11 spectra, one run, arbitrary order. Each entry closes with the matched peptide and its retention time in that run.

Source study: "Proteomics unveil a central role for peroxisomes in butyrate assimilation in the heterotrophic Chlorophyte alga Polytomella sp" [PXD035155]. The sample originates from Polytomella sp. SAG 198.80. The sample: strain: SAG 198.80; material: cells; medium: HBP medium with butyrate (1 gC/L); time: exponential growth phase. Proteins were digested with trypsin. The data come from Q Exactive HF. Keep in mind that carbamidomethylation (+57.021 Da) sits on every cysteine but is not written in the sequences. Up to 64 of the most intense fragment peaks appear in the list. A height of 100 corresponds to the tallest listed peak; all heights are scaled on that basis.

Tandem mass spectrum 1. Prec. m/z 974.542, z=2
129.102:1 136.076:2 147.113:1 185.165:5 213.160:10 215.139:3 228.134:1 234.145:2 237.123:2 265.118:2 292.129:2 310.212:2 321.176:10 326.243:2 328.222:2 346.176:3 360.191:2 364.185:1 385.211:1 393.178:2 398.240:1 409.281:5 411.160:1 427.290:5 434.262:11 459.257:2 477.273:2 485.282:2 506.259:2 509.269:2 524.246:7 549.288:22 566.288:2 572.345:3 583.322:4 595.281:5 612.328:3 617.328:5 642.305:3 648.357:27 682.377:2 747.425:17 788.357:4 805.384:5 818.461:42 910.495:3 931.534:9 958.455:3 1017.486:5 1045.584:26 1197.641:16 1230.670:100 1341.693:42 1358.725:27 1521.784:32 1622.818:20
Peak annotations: 129.102 y1-18; 136.076 immonium Y; 147.113 y1; 185.165 a2; 213.160 b2; 215.139 internal-LT; 228.134 internal-NI; 234.145 y2; 237.123 internal-TY-28; 265.118 internal-TY; 292.129 internal-YQ; 310.212 internal-LLT-18; 321.176 y3; 326.243 b3; 328.222 internal-LLT; 393.178 internal-TYQ; 398.240 internal-NIAV; 409.281 b4-18; 427.290 b4; 434.262 y4; 506.259 internal-LTYQ; 549.288 y5; 572.345 b5-18; 648.357 y6; 747.425 y7; 818.461 y8; 931.534 y9; 1045.584 y10; 1230.670 y12; 1341.693 y13-17; 1358.725 y13; 1521.784 y14; 1622.818 y15
Putative IDs: {"VLLTYQGQNIAVVDISSK": "99%"}
Retention time: 39.5 min

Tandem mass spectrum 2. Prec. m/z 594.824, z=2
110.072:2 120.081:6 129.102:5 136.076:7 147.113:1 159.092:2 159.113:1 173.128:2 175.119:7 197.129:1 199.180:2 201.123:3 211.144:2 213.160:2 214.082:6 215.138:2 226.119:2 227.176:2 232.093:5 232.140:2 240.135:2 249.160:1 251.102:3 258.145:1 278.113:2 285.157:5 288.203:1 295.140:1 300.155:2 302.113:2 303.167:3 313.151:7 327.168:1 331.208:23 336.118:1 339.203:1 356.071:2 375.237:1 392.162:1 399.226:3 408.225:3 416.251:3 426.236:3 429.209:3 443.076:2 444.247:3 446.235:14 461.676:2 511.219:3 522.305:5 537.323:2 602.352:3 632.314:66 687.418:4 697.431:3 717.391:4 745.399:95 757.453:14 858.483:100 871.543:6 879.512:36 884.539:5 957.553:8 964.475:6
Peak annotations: 159.092 immonium W; 175.119 y1; 199.180 internal-LL-28; 213.160 internal-VL; 214.082 b3-18; 227.176 internal-LL; 232.093 b3; 232.140 y2; 302.113 internal-WD; 313.151 b4-18; 331.208 y3; 416.251 a5; 426.236 b5-18; 429.209 y4-17; 444.247 b5; 446.235 y4; 632.314 y5; 745.399 y6; 858.483 y7; 957.553 y8
Putative IDs: {"SGSVLLWDVGR": "99%"}
Retention time: 39.4 min

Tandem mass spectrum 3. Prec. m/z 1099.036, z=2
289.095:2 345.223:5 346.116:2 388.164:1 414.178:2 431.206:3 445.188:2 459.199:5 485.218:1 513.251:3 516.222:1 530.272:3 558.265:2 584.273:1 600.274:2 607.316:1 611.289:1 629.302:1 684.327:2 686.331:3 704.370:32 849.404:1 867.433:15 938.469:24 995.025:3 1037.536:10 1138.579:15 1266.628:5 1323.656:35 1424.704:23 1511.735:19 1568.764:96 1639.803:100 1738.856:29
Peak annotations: 289.095 internal-CGA; 345.223 y3; 346.116 internal-GCGA; 388.164 b4; 431.206 a5; 459.199 b5; 530.272 a6; 558.265 b6; 607.316 y5; 611.289 b7-18; 629.302 b7; 686.331 b8; 704.370 y6; 867.433 y7; 938.469 y8; 1037.536 y9; 1138.579 y10; 1266.628 y11; 1323.656 y12; 1424.704 y13; 1511.735 y14; 1568.764 y15; 1639.803 y16; 1738.856 y17
Putative IDs: {"LGCGAVAGSTGQTVAYPFDVAR": "99%"}
Retention time: 35.3 min

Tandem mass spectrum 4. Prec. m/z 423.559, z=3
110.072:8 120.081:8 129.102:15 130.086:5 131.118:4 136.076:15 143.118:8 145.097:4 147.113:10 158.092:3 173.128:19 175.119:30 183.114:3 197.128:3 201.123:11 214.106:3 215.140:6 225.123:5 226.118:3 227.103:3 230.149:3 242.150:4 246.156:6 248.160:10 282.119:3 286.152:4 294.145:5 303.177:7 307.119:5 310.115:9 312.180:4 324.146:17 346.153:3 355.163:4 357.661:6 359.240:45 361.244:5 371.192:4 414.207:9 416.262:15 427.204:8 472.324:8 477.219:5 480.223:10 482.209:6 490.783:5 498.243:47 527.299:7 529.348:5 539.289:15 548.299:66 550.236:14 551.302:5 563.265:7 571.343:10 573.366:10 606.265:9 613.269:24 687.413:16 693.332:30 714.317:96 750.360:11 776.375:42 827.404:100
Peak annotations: 110.072 immonium H; 158.092 y1-17; 175.119 y1; 214.106 y3(2+); 225.123 b2-17; 242.150 b2; 357.661 y6(2+); 414.207 y7(2+); 427.204 y3; 498.243 y4; 613.269 y5; 714.317 y6; 827.404 y7
Putative IDs: {"LQTVLTDAHDR": "99%"}
Retention time: 12.9 min

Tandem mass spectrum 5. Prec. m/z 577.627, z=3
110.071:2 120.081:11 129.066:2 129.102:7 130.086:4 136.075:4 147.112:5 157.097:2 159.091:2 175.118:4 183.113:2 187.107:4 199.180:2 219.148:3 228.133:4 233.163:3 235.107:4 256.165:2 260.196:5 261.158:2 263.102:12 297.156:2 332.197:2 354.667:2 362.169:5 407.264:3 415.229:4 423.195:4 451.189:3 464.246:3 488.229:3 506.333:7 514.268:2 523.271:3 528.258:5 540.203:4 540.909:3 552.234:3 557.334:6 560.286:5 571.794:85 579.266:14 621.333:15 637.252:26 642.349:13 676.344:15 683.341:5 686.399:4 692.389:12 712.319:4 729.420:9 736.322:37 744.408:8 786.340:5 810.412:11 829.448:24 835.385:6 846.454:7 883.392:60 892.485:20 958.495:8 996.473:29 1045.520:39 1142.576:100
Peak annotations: 110.071 immonium H; 120.081 immonium F; 129.066 b2; 129.102 y1-18; 130.086 y1-17; 147.112 y1; 157.097 internal-GV; 228.133 b3; 233.163 internal-FI-28; 235.107 internal-FD-28; 260.196 y2; 261.158 internal-FI; 263.102 internal-FD; 362.169 internal-VFD; 407.264 y3; 415.229 y7(2+); 423.195 internal-HADV; 451.189 internal-PSEH; 506.333 y4; 514.268 y9-18(2+); 523.271 y9(2+); 571.794 y10(2+); 621.333 y11(2+); 637.252 internal-PSEHAD; 692.389 y6; 829.448 y7; 958.495 y8; 1045.520 y9; 1142.576 y10
Putative IDs: {"AGVFDVPSEHADVFIK": "99%"}
Retention time: 35.7 min

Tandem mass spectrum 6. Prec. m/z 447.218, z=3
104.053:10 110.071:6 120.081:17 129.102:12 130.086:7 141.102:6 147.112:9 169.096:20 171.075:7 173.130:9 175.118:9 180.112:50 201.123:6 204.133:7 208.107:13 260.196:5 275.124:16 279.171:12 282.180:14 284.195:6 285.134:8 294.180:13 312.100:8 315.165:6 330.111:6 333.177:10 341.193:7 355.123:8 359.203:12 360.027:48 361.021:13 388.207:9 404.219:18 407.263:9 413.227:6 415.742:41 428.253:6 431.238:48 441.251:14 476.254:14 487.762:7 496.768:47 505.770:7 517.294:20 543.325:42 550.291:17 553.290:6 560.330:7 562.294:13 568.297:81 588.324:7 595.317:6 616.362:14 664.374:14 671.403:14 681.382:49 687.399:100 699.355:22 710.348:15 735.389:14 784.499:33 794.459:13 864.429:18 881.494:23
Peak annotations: 104.053 immonium M; 110.071 immonium H; 120.081 immonium F; 129.102 y1-18; 130.086 y1-17; 147.112 y1; 171.075 a2; 294.180 y2; 312.100 b3-18; 330.111 b3; 341.193 y5(2+); 388.207 internal-IHH; 413.227 y3-18; 431.238 y3; 441.251 y7(2+); 496.768 y8-18(2+); 505.770 y8(2+); 568.297 y4; 681.382 y5; 794.459 y6; 881.494 y7
Putative IDs: {"[Gln->pyro-Glu]-QSMESLIHHFK": "99%"}
Retention time: 32.9 min

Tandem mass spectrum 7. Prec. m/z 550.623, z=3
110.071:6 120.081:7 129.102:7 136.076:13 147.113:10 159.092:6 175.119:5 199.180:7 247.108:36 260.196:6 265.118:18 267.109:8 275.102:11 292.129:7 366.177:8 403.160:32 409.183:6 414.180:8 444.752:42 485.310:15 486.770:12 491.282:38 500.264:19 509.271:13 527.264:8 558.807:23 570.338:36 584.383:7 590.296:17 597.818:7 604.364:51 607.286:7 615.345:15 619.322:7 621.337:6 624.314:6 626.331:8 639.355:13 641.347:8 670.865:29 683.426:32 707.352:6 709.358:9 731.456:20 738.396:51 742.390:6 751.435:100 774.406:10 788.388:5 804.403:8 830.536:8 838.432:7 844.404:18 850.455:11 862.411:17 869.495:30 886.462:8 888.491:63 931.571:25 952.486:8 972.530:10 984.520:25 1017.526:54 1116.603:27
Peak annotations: 110.071 immonium H; 120.081 immonium F; 129.102 y1-18; 136.076 immonium Y; 147.113 y1; 260.196 y2; 265.118 a2; 267.109 internal-EH; 275.102 b2-18; 292.129 internal-YQ; 366.177 internal-VEH; 403.160 b3-18; 444.752 y8(2+); 491.282 y5; 500.264 y9-18(2+); 509.271 y9(2+); 527.264 internal-EHFL; 558.807 y10(2+); 604.364 y6; 615.345 y11(2+); 670.865 y12-17(2+); 751.435 y7; 888.491 y8; 1017.526 y9; 1116.603 y10
Putative IDs: {"EYQIVEHFLGSSLK": "99%"}
Retention time: 41.4 min

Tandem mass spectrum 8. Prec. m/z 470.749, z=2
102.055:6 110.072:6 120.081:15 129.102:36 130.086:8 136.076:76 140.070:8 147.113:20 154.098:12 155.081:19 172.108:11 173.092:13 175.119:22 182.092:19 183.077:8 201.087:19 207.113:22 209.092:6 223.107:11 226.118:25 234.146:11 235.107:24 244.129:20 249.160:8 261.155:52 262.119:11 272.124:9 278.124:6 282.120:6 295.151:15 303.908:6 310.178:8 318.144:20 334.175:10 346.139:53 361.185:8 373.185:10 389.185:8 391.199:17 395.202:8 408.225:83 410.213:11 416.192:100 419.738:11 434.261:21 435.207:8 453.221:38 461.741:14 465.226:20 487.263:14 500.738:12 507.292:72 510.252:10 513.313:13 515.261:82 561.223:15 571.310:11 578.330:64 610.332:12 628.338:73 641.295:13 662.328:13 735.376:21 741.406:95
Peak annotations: 120.081 immonium F; 129.102 y1-18; 130.086 y1-17; 136.076 immonium Y; 147.113 y1; 172.108 a2; 182.092 b2-18; 183.077 b2-17; 207.113 internal-AY-28; 235.107 internal-AY; 244.129 y2-17; 261.155 y2; 262.119 internal-FN; 334.175 internal-YAV; 346.139 b3-17; 361.185 internal-VFN; 391.199 y3-17; 408.225 y3; 416.192 b4-18; 461.741 p-18(2+); 507.292 y4; 515.261 b5-18; 578.330 y5; 662.328 b6-18
Putative IDs: {"QAYAVFNK": "99%"}
Retention time: 16.1 min

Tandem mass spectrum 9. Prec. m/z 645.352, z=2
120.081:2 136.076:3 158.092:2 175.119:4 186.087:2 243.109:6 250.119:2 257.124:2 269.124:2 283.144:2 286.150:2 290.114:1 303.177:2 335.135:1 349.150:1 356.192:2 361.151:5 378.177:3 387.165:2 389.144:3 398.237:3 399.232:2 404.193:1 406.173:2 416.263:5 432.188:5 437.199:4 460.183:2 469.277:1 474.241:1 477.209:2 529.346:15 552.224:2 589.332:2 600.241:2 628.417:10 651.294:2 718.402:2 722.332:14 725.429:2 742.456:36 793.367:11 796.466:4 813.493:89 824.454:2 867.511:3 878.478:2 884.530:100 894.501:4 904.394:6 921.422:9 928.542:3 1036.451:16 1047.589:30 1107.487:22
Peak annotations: 136.076 immonium Y; 158.092 y1-17; 175.119 y1; 186.087 internal-AN; 243.109 b3; 257.124 internal-AAN; 286.150 y2-17; 303.177 y2; 335.135 internal-GNY; 349.150 internal-NYA; 356.192 internal-AANV; 378.177 a4; 389.144 b4-17; 398.237 internal-ANVI; 399.232 y3-17; 406.173 b4; 416.263 y3; 460.183 b5-17; 477.209 b5; 529.346 y4; 628.417 y5; 725.429 y6-17; 742.456 y6; 796.466 y7-17; 813.493 y7; 867.511 y8-17; 884.530 y8; 1047.589 y9
Putative IDs: {"AGNYAANVIIQR": "99%"}
Retention time: 20.2 min

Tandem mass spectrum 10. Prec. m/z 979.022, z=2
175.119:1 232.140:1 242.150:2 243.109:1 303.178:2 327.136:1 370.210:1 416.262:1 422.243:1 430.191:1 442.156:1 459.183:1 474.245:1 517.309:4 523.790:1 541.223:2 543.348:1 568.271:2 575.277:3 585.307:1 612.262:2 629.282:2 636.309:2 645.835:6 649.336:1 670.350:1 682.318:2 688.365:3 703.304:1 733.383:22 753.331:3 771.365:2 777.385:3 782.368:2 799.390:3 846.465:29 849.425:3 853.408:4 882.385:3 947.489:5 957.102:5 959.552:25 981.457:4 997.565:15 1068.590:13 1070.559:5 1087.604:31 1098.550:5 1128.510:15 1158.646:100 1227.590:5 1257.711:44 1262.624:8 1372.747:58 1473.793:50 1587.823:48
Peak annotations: 175.119 y1; 232.140 y2; 242.150 b3; 243.109 internal-QN; 303.178 y3; 370.210 b4; 416.262 y4; 430.191 internal-NTDV; 459.183 internal-QNTD; 517.309 y5; 568.271 b6-17; 585.307 b6; 682.318 b7-18; 733.383 y7; 782.368 b8-17; 799.390 b8; 846.465 y8; 853.408 b9-17; 959.552 y9; 981.457 b10-17; 1087.604 y10; 1158.646 y11; 1257.711 y12; 1372.747 y13; 1473.793 y14; 1587.823 y15
Putative IDs: {"AGIQNTDVAQLLSETIAGR": "99%"}
Retention time: 56.0 min

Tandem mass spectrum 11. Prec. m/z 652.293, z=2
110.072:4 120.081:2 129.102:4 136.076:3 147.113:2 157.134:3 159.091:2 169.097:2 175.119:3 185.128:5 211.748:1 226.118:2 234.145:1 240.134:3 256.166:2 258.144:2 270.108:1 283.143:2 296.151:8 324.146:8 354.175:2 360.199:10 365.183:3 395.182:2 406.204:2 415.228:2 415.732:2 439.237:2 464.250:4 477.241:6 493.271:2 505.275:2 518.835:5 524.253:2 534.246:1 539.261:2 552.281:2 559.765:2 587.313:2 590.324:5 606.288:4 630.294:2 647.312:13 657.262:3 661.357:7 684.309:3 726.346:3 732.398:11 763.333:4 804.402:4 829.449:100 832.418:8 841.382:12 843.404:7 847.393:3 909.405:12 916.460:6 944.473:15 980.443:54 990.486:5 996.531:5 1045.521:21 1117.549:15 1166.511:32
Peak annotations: 110.072 immonium H; 120.081 immonium F; 159.091 immonium W; 175.119 y1; 296.151 a2; 324.146 b2; 360.199 y4; 395.182 b3; 647.312 y7; 909.405 y9; 980.443 y10; 1166.511 y11
Putative IDs: {"HWAFDTADGAGR": "99%"}
Probably mixed in: LAATDPAALASSGR (2+, m/z 650.85): 185.128 b2; 256.166 b3; 406.204 y4; 477.241 y5; 590.324 y6; 732.398 y8; 829.449 y9; 944.473 y10; 1045.521 y11
Retention time: 18.2 min